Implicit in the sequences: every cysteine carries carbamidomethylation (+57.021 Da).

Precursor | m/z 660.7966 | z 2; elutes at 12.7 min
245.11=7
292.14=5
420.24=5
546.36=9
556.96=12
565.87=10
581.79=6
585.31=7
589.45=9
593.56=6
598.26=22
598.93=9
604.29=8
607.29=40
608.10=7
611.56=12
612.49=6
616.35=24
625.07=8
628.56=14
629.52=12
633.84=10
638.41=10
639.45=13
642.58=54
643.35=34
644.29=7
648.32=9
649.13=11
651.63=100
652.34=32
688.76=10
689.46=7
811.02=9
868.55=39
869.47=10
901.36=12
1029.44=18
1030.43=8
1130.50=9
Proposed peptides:
1. ASASGHMSTAQTTA - high
Modified residues: none; Monoisotopic mass: 1319.5776 Da; Error: +0.8 ppm; Matched intensity: 32%; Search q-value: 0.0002; Cleavage: one end was not made by the enzyme
Annotated peaks: precursor-H2O(2+) 651.63, b_13(2+) or y_13-H2O(2+) 616.35, b_11 1029.44, b_10 901.36, b_12(2+) 565.87, b_12 1130.50, y_11(2+) 546.36, b_11+i 1030.43, y_12(2+) 581.79, y_4 420.24, y_3 292.14

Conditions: Conditions of this sample: run type: standard; material: synthetic tryptic peptide pool. How were the spectra acquired? On Orbitrap Fusion ETD, using CID. The fragment scans are low resolution (about ±0.5 m/z). These are synthetic peptides, not a digest.